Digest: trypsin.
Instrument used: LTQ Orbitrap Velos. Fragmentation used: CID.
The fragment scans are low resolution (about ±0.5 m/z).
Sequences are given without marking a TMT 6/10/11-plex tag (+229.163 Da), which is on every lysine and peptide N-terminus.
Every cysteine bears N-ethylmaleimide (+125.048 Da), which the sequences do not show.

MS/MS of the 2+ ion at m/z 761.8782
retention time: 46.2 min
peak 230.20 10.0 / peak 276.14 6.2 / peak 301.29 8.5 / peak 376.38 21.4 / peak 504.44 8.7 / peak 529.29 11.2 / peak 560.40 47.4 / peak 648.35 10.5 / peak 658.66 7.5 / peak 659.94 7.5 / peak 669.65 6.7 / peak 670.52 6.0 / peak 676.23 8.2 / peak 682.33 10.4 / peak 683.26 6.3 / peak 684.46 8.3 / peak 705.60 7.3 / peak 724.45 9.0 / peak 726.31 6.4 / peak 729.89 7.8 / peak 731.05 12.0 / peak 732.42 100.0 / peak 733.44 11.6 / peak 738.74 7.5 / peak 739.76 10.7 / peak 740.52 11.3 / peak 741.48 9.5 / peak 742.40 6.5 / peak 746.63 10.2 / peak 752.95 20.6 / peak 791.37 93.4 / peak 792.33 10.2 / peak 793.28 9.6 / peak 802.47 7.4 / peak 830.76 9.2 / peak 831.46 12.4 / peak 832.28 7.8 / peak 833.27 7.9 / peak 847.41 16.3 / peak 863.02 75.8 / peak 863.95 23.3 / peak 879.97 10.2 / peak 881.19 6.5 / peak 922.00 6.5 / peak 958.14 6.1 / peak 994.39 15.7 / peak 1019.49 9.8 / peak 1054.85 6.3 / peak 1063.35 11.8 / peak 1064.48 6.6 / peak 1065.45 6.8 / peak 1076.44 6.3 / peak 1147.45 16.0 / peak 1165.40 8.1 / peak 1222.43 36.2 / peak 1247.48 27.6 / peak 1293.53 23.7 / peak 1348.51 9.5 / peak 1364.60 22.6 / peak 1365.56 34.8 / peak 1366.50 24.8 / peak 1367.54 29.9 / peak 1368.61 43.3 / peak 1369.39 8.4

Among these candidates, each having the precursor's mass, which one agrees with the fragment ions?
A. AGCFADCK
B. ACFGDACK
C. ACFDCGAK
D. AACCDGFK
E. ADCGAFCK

Answer: C

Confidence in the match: secure, 99%
Interpreted peaks:
301.29,b_1
376.38,y_1
504.44,y_3
529.29,b_2
648.35,a_3
676.23,b_3
732.42,y_4
733.44,y_4 isotope
752.95,parent-H2O++
791.37,b_4
792.33,b_4 isotope
847.41,y_5
994.39,y_6
1019.49,b_5
1076.44,b_6
1147.45,b_7
1222.43,y_7